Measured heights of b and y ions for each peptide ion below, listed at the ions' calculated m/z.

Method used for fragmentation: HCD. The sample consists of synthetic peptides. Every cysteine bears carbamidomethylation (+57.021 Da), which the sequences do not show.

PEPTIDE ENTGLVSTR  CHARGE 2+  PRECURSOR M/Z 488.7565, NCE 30
pico 175.119 intens. 70 y1
pico 231.637 intens. 10 y4++
pico 244.093 intens. 130 b2
pico 276.167 intens. 70 y2
pico 345.140 intens. 30 b3
pico 363.199 intens. 779 y3
pico 367.214 intens. 10 y7++
pico 462.267 intens. 999 y4
pico 515.246 intens. 10 b5
pico 575.351 intens. 290 y5
pico 632.373 intens. 549 y6
pico 733.420 intens. 430 y7
pico 847.463 intens. 30 y8

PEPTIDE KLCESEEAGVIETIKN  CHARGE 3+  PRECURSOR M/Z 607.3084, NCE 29
pico 133.061 intens. 999 y1
pico 242.186 intens. 200 b2
pico 261.156 intens. 350 y2
pico 359.211 intens. 150 y6++
pico 402.217 intens. 50 b3
pico 438.692 intens. 100 b7++
pico 474.211 intens. 150 b8++
pico 475.287 intens. 350 y4
pico 502.721 intens. 100 b9++
pico 531.260 intens. 100 b4
pico 552.255 intens. 150 b10++
pico 604.330 intens. 549 y5
pico 618.292 intens. 100 b5
pico 717.414 intens. 849 y6
pico 747.334 intens. 300 b6
pico 816.483 intens. 150 y7
pico 844.432 intens. 150 b15++
pico 873.504 intens. 200 y8
pico 876.377 intens. 450 b7
pico 947.414 intens. 150 b8
pico 1004.435 intens. 699 b9
pico 1103.504 intens. 450 b10

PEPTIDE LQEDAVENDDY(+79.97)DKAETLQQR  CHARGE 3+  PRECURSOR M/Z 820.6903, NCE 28
pico 242.150 intens. 490 b2
pico 371.193 intens. 50 b3
pico 431.236 intens. 80 y3
pico 544.320 intens. 50 y4
pico 645.368 intens. 90 y5
pico 666.303 intens. 50 y10++
pico 774.410 intens. 150 y6
pico 781.330 intens. 70 y12++
pico 838.352 intens. 350 y13++
pico 845.448 intens. 190 y7
pico 902.873 intens. 400 y14++
pico 952.407 intens. 490 y15++
pico 973.543 intens. 50 y8
pico 987.926 intens. 330 y16++
pico 1045.439 intens. 410 y17++
pico 1109.960 intens. 999 y18++

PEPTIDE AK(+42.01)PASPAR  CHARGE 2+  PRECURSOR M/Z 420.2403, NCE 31
pico 175.119 intens. 30 y1
pico 242.150 intens. 160 b2
pico 299.669 intens. 110 y6++
pico 343.209 intens. 30 y3
pico 384.722 intens. 10 y7++
pico 430.241 intens. 60 y4
pico 501.278 intens. 60 y5
pico 598.331 intens. 999 y6

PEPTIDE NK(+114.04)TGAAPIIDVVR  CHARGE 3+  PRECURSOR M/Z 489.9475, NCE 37
pico 175.119 intens. 220 y1
pico 274.187 intens. 60 y2
pico 329.169 intens. 10 b6++
pico 357.188 intens. 100 b2
pico 373.256 intens. 450 y3
pico 377.696 intens. 30 b7++
pico 406.255 intens. 60 y7++
pico 458.236 intens. 40 b3
pico 488.283 intens. 629 y4
pico 515.257 intens. 10 b4
pico 586.294 intens. 90 b5
pico 601.367 intens. 999 y5
pico 657.331 intens. 450 b6
pico 714.451 intens. 340 y6
pico 754.384 intens. 20 b7
pico 811.504 intens. 220 y7
pico 867.468 intens. 40 b8
pico 882.541 intens. 10 y8

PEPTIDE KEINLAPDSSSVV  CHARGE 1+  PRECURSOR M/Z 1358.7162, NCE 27
pico 258.145 intens. 20 b2
pico 371.229 intens. 50 b3
pico 485.272 intens. 40 b4
pico 598.356 intens. 150 b5
pico 669.393 intens. 999 b6
pico 690.330 intens. 519 y7
pico 761.368 intens. 180 y8
pico 766.446 intens. 30 b7
pico 874.452 intens. 30 y9
pico 881.473 intens. 240 b8
pico 968.505 intens. 110 b9
pico 988.495 intens. 40 y10
pico 1055.537 intens. 110 b10
pico 1142.569 intens. 80 b11
pico 1241.637 intens. 370 b12

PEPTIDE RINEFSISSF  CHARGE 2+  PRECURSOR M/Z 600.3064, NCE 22
pico 166.086 intens. 430 y1
pico 253.118 intens. 599 y2
pico 270.192 intens. 10 b2
pico 340.150 intens. 380 y3
pico 374.193 intens. 60 b6++
pico 384.235 intens. 20 b3
pico 430.735 intens. 80 b7++
pico 453.234 intens. 50 y4
pico 474.251 intens. 170 b8++
pico 513.278 intens. 70 b4
pico 517.767 intens. 20 b9++
pico 540.266 intens. 50 y5
pico 660.346 intens. 180 b5
pico 687.335 intens. 30 y6
pico 747.378 intens. 290 b6
pico 860.462 intens. 999 b7
pico 947.495 intens. 669 b8
pico 1034.526 intens. 390 b9

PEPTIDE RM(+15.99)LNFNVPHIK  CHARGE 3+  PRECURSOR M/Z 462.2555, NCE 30
pico 147.113 intens. 90 y1
pico 247.658 intens. 100 y4++
pico 260.197 intens. 100 y2
pico 266.139 intens. 90 b4++
pico 304.144 intens. 120 b2
pico 339.673 intens. 60 b5++
pico 396.695 intens. 20 b6++
pico 397.256 intens. 150 y3
pico 417.228 intens. 130 b3
pico 446.229 intens. 30 b7++
pico 494.309 intens. 999 y4
pico 531.271 intens. 579 b4
pico 593.377 intens. 160 y5
pico 678.339 intens. 270 b5
pico 707.420 intens. 150 y6
pico 792.382 intens. 380 b6
pico 854.488 intens. 50 y7
pico 891.451 intens. 50 b7

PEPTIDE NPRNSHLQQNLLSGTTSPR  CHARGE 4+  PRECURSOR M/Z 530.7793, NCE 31
pico 175.119 intens. 60 y1
pico 272.172 intens. 70 y2
pico 353.673 intens. 30 b6++
pico 359.204 intens. 70 y3
pico 397.199 intens. 50 b10+++
pico 410.215 intens. 20 b7++
pico 434.894 intens. 30 b11+++
pico 460.251 intens. 140 y4
pico 474.244 intens. 90 b8++
pico 482.247 intens. 20 b4
pico 501.599 intens. 30 b13+++
pico 538.273 intens. 240 b9++
pico 561.299 intens. 70 y5
pico 569.279 intens. 20 b5
pico 595.295 intens. 999 b10++
pico 618.321 intens. 150 y6
pico 651.837 intens. 559 b11++
pico 705.353 intens. 509 y7
pico 706.338 intens. 190 b6
pico 708.379 intens. 90 b12++
pico 751.895 intens. 20 b13++
pico 818.437 intens. 70 y8
pico 819.422 intens. 50 b7
pico 881.453 intens. 10 b16++
pico 947.481 intens. 20 b8

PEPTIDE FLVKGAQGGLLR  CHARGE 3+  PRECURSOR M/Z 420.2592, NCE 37
pico 175.119 intens. 490 y1
pico 201.147 intens. 20 y3++
pico 261.160 intens. 180 b2
pico 288.203 intens. 260 y2
pico 360.228 intens. 20 b3
pico 401.287 intens. 90 y3
pico 450.275 intens. 400 y9++
pico 458.309 intens. 160 y4
pico 499.809 intens. 30 y10++
pico 515.330 intens. 589 y5
pico 545.345 intens. 10 b5
pico 616.382 intens. 10 b6
pico 643.389 intens. 150 y6
pico 714.426 intens. 140 y7
pico 771.447 intens. 999 y8
pico 899.542 intens. 160 y9

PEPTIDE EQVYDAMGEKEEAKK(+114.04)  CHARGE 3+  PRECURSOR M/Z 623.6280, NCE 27
pico 258.108 intens. 120 b2
pico 261.156 intens. 90 y1
pico 357.177 intens. 30 b3
pico 389.251 intens. 30 y2
pico 423.738 intens. 20 y6++
pico 460.288 intens. 40 y3
pico 488.259 intens. 10 y7++
pico 516.770 intens. 80 y8++
pico 582.290 intens. 110 y9++
pico 589.330 intens. 40 y4
pico 617.808 intens. 220 y10++
pico 675.322 intens. 509 y11++
pico 718.373 intens. 40 y5
pico 756.854 intens. 999 y12++
pico 806.388 intens. 589 y13++
pico 846.468 intens. 30 y6
pico 870.417 intens. 10 y14++
pico 1032.532 intens. 60 y8
pico 1163.573 intens. 20 y9
pico 1234.610 intens. 10 y10

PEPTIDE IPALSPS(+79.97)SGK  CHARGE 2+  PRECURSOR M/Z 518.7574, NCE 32
pico 147.113 intens. 999 y1
pico 204.134 intens. 110 y2
pico 211.144 intens. 400 b2
pico 278.112 intens. 100 y5++
pico 282.181 intens. 709 b3
pico 395.265 intens. 110 b4
pico 462.215 intens. 699 y9++
pico 555.217 intens. 320 y5
pico 642.249 intens. 440 y6
pico 755.333 intens. 290 y7
pico 826.371 intens. 460 y8

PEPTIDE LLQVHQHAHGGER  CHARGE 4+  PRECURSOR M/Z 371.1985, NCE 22
pico 175.119 intens. 30 y1
pico 227.175 intens. 60 b2
pico 278.135 intens. 40 y5++
pico 313.654 intens. 20 y6++
pico 343.497 intens. 50 y9+++
pico 376.520 intens. 90 y10+++
pico 382.183 intens. 10 y7++
pico 418.204 intens. 70 y4
pico 419.206 intens. 260 y11+++
pico 446.213 intens. 40 y8++
pico 456.901 intens. 999 y12+++
pico 514.742 intens. 170 y9++
pico 555.263 intens. 50 y5
pico 564.276 intens. 190 y10++
pico 628.306 intens. 20 y11++